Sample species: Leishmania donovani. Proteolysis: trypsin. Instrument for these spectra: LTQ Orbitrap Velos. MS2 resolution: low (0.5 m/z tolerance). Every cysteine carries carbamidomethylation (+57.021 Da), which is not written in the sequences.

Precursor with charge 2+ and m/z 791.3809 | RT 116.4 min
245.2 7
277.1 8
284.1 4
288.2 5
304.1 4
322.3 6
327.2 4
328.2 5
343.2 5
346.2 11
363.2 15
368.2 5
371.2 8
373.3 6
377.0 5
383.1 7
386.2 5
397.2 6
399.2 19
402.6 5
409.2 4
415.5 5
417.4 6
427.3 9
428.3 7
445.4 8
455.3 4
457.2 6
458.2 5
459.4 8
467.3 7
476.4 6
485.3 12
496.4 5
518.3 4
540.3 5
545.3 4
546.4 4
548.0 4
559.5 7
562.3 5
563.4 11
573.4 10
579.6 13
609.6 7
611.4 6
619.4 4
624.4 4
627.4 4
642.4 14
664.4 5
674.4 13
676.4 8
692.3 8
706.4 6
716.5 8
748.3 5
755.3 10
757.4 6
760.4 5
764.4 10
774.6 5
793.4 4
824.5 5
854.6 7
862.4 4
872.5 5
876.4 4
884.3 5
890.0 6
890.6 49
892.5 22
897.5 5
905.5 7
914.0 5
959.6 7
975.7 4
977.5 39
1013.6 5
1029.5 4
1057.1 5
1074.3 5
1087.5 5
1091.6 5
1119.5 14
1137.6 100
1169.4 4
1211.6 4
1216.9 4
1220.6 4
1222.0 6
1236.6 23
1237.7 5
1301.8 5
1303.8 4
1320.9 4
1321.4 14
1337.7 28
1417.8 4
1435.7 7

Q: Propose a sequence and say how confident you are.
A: FPTVCSPSE[Methyl]SLTDK (strong, 90%)

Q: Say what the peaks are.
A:
| m/z | ion |
|---|---|
| 328.2 | b3-H2O |
| 346.2 | b3 |
| 363.2 | y3 |
| 417.4 | a4 |
| 427.3 | b4-H2O |
| 445.4 | b4 |
| 459.4 | y4-NH3 |
| 476.4 | y4 |
| 545.3 | y5-H2O |
| 563.4 | y5 |
| 664.4 | a6 |
| 674.4 | b6-H2O |
| 692.3 | b6 |
| 706.4 | y6 |
| 793.4 | y7 |
| 872.5 | y8-H2O |
| 876.4 | b8 |
| 890.6 | y8 |
| 959.6 | y9-H2O |
| 977.5 | y9 |
| 1119.5 | y10-H2O |
| 1137.6 | y10 |
| 1236.6 | y11 |
| 1237.7 | y11 isotope |
| 1337.7 | y12 |
| 1435.7 | b13 |

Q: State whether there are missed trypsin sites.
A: Zero.